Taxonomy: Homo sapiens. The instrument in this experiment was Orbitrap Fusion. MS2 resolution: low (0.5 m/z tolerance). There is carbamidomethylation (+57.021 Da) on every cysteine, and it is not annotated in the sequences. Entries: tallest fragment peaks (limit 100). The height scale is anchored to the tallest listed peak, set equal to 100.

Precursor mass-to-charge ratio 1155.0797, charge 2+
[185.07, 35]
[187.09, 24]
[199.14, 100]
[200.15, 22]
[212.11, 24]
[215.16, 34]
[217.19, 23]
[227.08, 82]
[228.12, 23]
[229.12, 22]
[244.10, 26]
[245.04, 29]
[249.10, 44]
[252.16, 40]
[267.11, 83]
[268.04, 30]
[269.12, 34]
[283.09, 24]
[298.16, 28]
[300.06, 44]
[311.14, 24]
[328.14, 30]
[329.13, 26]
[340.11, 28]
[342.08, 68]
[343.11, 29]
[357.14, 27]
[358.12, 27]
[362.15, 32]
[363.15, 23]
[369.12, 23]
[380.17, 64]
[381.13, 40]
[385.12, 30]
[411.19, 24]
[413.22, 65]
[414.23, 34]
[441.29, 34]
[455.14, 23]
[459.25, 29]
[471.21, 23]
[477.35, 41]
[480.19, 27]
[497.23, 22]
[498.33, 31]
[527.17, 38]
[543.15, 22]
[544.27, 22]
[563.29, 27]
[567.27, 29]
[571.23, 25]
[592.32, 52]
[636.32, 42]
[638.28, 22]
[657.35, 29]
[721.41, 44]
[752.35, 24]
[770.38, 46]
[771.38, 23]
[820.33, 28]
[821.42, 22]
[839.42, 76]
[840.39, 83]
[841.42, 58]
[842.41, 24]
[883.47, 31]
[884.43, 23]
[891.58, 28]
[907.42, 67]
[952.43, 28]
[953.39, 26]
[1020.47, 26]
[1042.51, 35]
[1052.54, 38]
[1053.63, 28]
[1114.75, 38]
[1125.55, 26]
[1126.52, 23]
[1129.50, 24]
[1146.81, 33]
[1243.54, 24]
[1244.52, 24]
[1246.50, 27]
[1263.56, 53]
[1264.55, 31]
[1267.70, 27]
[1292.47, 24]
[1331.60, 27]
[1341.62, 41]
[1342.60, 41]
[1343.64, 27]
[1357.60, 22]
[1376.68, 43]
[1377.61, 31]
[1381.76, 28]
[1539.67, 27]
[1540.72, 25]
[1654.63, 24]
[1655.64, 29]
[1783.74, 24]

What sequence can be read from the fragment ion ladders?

A neutral mass of 2308.145 Da follows from the precursor at m/z 1155.0797 with charge 2+.

In the y series, reading runs from the C-terminus and begins at water plus a proton (19.018):
y? 212.11: +193.09 = a gap (residues unknown)
y? 477.35: +265.24 = a gap consistent with H + K/Q
y? 592.32: +114.97 = D
y? 721.41: +129.09 = E
y? 907.42: +186.01 = W
y? 1020.47: +113.05 = L/I
y? 1263.56: +243.09 = a gap consistent with D + K/Q, or E + N, or G + W, or R + S
y? 1376.68: +113.12 = L/I
y? 1539.67: +162.99 = Y
y? 1654.63: +114.96 = D
y? 1783.74: +129.11 = E
What is left from the last y ion to MH+: 525.41 = a gap (residues unknown)

b fragments, read from the N-terminus, starting with one proton (1.007):
b2 227.08: +226.07 = a gap consistent with E + P, or L/I + L/I
b3 298.16: +71.08 = A
b4 413.22: +115.06 = D
b? 770.38: +357.16 = a gap (residues unknown)

Given the precursor mass, the b ion at 413.22 and the y ion at 1783.74 break bonds that are 113.20 apart: L/I

That gives [226.07]ADLEDYL[243.09]LWED[265.24][193.09]; these steps do not settle the rest. I and L are not distinguished.

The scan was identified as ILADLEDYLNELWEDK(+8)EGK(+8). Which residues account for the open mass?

Gap 226.07 -> IL (226.168)
Gap 243.09 -> NE (243.086)
Gap 265.24 -> K(+8)E (265.152)
Gap 193.09 -> GK(+8) (193.131)
The whole peptide comes to 2308.145 Da, against 2308.145 measured.

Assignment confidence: 0.99
Assigned peaks:
199.14: a2
227.08: b2
907.42: y7
413.22: b4
1263.56: y10
592.32: y5
770.38: b7
721.41: y6
1376.68: y11
477.35: y4
1264.55: y10 iso1
498.33: a5
1377.61: y11 iso1
1655.64: y13 iso1
459.25: y4-18
298.16: b3
1539.67: y12
1020.47: y8
1540.72: y12 iso1
1783.74: y14
752.35: b7-18
1654.63: y13
212.11: y2
771.38: b7 iso1